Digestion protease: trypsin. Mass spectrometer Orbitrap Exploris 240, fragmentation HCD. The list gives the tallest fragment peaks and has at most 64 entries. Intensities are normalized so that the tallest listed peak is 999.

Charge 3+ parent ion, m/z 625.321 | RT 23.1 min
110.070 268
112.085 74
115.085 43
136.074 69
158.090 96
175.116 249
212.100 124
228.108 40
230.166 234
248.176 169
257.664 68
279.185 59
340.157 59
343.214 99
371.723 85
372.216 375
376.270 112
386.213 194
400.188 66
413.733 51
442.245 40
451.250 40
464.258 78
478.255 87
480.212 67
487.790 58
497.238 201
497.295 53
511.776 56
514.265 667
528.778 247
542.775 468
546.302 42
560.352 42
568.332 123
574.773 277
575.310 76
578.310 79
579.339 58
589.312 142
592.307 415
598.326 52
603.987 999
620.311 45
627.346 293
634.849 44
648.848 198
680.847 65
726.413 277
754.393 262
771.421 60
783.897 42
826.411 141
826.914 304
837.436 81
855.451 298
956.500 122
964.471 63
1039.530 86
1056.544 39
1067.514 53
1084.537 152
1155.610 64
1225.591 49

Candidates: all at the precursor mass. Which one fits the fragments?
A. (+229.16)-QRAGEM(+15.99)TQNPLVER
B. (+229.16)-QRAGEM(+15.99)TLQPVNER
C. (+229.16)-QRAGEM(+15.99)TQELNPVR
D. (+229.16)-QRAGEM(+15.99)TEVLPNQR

The answer is D.

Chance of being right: 99%
Identified fragments: parent-CH4SO 3+ (603.987), y4 (514.265), y7 (855.451), y5 (627.346), b8 2+ (574.773), y6 (726.413), b5-NH3 (754.393), y1 (175.116), cleaved tag (230.166), y4-NH3 (497.238), b5 2+ (386.213), b8-CH4SO (1084.537), b3-NH3 (568.332), y8 (956.500), y1-NH3 (158.090), y9-CH4SO (1039.530), imm(R-NH3) (112.085), b2 2+ (257.664), y3-NH3 (400.188), b10 2+ (680.847), b5 (771.421), int(PNQ) (340.157), b2-NH3 (497.295), y11-CH4SO (1225.591)